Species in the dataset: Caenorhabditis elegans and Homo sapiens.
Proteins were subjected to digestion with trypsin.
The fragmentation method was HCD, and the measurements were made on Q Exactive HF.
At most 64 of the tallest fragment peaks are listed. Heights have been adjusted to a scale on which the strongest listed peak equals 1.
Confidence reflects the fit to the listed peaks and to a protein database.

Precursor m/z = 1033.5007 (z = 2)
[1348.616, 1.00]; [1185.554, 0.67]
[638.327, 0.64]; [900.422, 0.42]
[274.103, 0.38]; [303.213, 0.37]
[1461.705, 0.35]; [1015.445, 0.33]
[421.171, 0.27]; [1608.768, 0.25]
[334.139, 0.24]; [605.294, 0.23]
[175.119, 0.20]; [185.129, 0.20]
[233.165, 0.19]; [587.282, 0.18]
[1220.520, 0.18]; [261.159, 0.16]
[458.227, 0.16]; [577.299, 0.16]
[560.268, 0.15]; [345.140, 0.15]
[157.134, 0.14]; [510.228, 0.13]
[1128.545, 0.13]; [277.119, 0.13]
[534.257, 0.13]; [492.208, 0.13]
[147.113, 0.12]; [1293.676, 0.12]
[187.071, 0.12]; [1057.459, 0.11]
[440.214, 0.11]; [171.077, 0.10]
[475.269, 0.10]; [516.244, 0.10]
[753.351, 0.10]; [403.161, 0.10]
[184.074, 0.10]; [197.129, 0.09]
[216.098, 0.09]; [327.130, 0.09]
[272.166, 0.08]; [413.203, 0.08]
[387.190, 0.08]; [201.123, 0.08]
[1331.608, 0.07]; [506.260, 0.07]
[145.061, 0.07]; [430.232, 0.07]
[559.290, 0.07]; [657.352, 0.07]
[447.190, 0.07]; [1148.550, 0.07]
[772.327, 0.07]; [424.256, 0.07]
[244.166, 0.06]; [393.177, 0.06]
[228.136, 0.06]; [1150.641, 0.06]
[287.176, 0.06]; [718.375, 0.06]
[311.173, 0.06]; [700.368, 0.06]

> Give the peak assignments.
145.061 int(SG), 147.113 y1, 157.134 a2, 185.129 b2, 187.071 int(GE), 216.098 int(ASG), 233.165 int(FI-CO), 244.166 a3, 261.159 int(FI), 274.103 int(SGE), 277.119 int(EF), 303.213 y2, 311.173 b4-H2O, 334.139 int(GEF), 345.140 int(ASGE), 421.171 int(SGEF), 430.232 a5, 440.214 b5-H2O, 458.227 b5, 475.269 y4, 577.299 a6, 587.282 b6-H2O, 605.294 b6, 638.327 y5, 700.368 b7-H2O, 718.375 b7, 753.351 y6, 900.422 y7, 1015.445 y8, 1128.545 y9, 1148.550 b11-H2O, 1185.554 y10, 1348.616 y11, 1461.705 y12, 1608.768 y13

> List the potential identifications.
LASGEFIYGIDFDYGDRK, confident, 99%

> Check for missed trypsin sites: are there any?
1, on the C-terminal side of R17.

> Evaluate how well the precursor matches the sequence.
Theoretical m/z 1033.4969; mass error +3.7 ppm.

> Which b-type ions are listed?
b2, b5, b6 and b7.

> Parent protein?
Low-density lipoprotein receptor-related protein (lrp-1, Q04833, Caenorhabditis elegans), residues 420 to 437.